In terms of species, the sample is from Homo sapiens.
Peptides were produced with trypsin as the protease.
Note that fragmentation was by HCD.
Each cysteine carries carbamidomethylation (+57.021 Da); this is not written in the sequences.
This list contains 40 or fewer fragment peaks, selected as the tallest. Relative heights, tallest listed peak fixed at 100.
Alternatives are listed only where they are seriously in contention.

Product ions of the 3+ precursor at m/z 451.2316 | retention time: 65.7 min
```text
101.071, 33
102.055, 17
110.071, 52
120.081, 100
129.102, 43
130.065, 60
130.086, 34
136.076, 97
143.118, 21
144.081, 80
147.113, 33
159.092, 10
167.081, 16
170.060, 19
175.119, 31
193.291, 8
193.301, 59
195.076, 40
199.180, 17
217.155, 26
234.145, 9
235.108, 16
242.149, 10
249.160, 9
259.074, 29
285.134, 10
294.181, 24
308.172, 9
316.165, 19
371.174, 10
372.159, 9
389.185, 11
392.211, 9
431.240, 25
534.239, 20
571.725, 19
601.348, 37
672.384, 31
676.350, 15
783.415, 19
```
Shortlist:
* QM[Oxidation]LYQAGLHFK [high, 99%]
PTMs: oxidation on M2; Error: -1.8 ppm; Cleavages seen: 6 of 10; Precursor neutral mass: 1350.673 Da; Order not shown by the fragments: Q1-L3, Y4-Q5, G7-L8
Labelled peaks: {"120.081": "immonium F", "136.076": "immonium Y", "110.071": "immonium H", "129.102": "y(1)-H2O", "601.348": "y(5)", "130.086": "y(1)-NH3", "147.113": "y(1)", "101.071": "a(1)", "672.384": "y(6)", "259.074": "b(2)-NH3", "431.240": "y(3)", "294.181": "y(2)", "534.239": "b(4)-H2O", "783.415": "y(7)-NH3", "676.350": "p++", "389.185": "b(3)", "371.174": "b(3)-H2O", "242.149": "internal-AGL", "285.134": "internal-HF", "308.172": "internal-GLH", "392.211": "y(7)-NH3++", "372.159": "b(3)-NH3"}